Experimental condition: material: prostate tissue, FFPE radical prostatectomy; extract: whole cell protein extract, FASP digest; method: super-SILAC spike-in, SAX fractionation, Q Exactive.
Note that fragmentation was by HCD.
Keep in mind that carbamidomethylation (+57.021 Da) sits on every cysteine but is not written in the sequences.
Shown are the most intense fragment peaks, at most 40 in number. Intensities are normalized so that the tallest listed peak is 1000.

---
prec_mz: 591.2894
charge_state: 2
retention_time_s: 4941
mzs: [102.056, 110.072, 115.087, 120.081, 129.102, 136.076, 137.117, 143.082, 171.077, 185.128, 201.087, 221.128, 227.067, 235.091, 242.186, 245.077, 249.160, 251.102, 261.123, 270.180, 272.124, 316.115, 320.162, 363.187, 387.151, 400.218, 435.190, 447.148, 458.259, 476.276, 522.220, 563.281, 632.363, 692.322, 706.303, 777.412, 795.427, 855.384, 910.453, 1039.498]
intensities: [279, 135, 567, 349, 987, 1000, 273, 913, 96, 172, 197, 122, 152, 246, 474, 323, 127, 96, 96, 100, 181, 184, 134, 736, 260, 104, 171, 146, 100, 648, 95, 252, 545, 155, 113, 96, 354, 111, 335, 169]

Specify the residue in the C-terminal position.
That is aspartate (D).

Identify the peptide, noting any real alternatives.
AAEDYGVIKTD (0.99)

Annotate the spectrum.
imm. E at 102.056 | a(2) at 115.087 | imm. Y at 136.076 | b(2) at 143.082 | internal-AE at 201.087 | internal-ED-H2O at 227.067 | y(2) at 235.091 | internal-IK at 242.186 | internal-ED at 245.077 | internal-GVI at 270.180 | b(3) at 272.124 | internal-AED at 316.115 | internal-YGV at 320.162 | y(3) at 363.187 | b(4) at 387.151 | internal-DYGV at 435.190 | y(4)-H2O at 458.259 | y(4) at 476.276 | y(6) at 632.363 | b(7) at 706.303 | y(7)-H2O at 777.412 | y(7) at 795.427 | y(8) at 910.453 | y(9) at 1039.498

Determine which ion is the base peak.
The annotation at m/z 136.076 is imm. Y, which stands for the immonium ion of tyrosine.

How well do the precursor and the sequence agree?
Referenced to the computed m/z of 591.2879, the error is +2.6 ppm.

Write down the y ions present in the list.
y2, y3, y4, y6, y7, y8 and y9.

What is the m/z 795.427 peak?
The peak at m/z 795.427 belongs to y(7), i.e. the last 7 residues (YGVIKTD), charge 1+.